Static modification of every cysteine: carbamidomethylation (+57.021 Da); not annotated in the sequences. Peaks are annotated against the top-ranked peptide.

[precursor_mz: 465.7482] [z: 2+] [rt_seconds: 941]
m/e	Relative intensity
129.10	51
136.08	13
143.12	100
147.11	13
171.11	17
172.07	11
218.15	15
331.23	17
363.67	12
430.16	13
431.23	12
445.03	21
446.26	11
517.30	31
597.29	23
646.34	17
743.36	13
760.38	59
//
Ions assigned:
  129.10 y1-H2O
  143.12 a2
  147.11 y1
  171.11 b2
  218.15 y2
  331.23 y3
  430.16 NEAD internal
  446.26 y4
  517.30 y5
  646.34 y6
  743.36 y7-NH3
  760.38 y7
Assignment: GLNEADIAK
Assignment confidence: 99%
Also possible: n/a
Elemental formula: C39H67N11O15
Explained intensity: 80%
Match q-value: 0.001
Precursor neutral mass: 929.482 Da
Residues whose order the peaks leave open: G1-L2

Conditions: Sample details: material: biological traces on historical clothing; extract: SDS-PAGE single band, trypsin digest. Proteins were cut into peptides with trypsin. Instrument used: Orbitrap Astral.